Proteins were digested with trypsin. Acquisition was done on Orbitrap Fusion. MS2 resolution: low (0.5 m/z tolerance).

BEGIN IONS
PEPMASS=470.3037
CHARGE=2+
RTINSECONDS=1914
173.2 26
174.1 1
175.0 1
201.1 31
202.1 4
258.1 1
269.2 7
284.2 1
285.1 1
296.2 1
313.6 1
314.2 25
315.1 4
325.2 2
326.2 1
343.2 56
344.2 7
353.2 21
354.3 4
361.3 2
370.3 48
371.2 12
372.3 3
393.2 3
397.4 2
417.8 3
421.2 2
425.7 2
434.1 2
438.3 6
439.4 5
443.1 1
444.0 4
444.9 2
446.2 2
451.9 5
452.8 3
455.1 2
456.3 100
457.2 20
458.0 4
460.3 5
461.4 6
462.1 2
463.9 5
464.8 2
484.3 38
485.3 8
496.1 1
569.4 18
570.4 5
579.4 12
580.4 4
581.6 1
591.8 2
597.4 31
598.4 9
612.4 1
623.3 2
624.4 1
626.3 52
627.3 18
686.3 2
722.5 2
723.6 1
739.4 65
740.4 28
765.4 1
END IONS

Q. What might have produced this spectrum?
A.
1) SILGILPAR [0.99]

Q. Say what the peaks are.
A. 173.2 = a2, 201.1 = b2, 314.2 = b3, 343.2 = y3, 353.2 = b4-18, 354.3 = b4-18 13C, 370.3 = y7^2, 371.2 = b4, 372.3 = b4 13C, 438.3 = y4-18, 456.3 = y4, 457.2 = y4 13C, 461.4 = precursor-18^2, 484.3 = b5, 485.3 = b5 13C, 569.4 = y5, 570.4 = y5 13C, 579.4 = b6-18, 580.4 = b6-18 13C, 597.4 = b6, 598.4 = b6 13C, 626.3 = y6, 627.3 = y6 13C, 739.4 = y7, 740.4 = y7 13C

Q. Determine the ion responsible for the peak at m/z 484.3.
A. m/z 484.3 is identified as b5, representing the first 5 residues (SILGI), charge 1+.

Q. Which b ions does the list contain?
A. b2, b3, b4, b5 and b6.

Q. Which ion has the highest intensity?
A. Ion y4 is the peak at m/z 456.3: the last 4 residues (LPAR), charge 1+.